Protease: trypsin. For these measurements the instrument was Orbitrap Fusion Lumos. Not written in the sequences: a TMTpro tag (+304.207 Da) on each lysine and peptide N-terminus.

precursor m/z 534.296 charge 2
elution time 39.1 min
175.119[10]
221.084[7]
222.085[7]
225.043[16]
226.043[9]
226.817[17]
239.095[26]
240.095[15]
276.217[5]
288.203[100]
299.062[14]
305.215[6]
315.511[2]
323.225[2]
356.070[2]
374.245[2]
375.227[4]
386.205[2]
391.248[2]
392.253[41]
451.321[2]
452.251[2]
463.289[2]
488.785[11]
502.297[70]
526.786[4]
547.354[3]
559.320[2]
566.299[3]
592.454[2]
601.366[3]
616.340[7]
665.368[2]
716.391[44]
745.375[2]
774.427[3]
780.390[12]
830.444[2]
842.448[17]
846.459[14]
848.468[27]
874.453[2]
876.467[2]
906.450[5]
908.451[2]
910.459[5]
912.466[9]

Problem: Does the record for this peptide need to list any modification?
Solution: Yes; oxidation on M1.

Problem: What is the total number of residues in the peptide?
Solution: A total of 7 residues.

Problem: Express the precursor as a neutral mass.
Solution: Subtract 1.00728 from the m/z and multiply the result by 2: 1066.577 Da.

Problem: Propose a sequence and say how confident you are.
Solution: M(ox)GGVDLR (prob. 99%)

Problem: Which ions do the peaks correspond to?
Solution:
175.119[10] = y1
221.084[7] = unknown
222.085[7] = unknown
225.043[16] = unknown
226.043[9] = unknown
226.817[17] = unknown
239.095[26] = unknown
240.095[15] = unknown
276.217[5] = unknown
288.203[100] = y2
299.062[14] = unknown
305.215[6] = whole tag
315.511[2] = unknown
323.225[2] = unknown
356.070[2] = unknown
374.245[2] = unknown
375.227[4] = unknown
386.205[2] = y3-NH3
391.248[2] = unknown
392.253[41] = unknown
451.321[2] = unknown
452.251[2] = b1
463.289[2] = unknown
488.785[11] = unknown
502.297[70] = y4
526.786[4] = unknown
547.354[3] = unknown
559.320[2] = y5
566.299[3] = b3
592.454[2] = unknown
601.366[3] = b4-CH4SO
616.340[7] = y6
665.368[2] = b4
716.391[44] = b5-CH4SO
745.375[2] = unknown
774.427[3] = unknown
780.390[12] = b5
830.444[2] = unknown
842.448[17] = unknown
846.459[14] = unknown
848.468[27] = unknown
874.453[2] = unknown
876.467[2] = unknown
906.450[5] = unknown
908.451[2] = unknown
910.459[5] = unknown
912.466[9] = unknown

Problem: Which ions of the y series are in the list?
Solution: y1, y2, y4, y5 and y6.

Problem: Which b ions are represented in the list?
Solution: b1, b3, b4 and b5.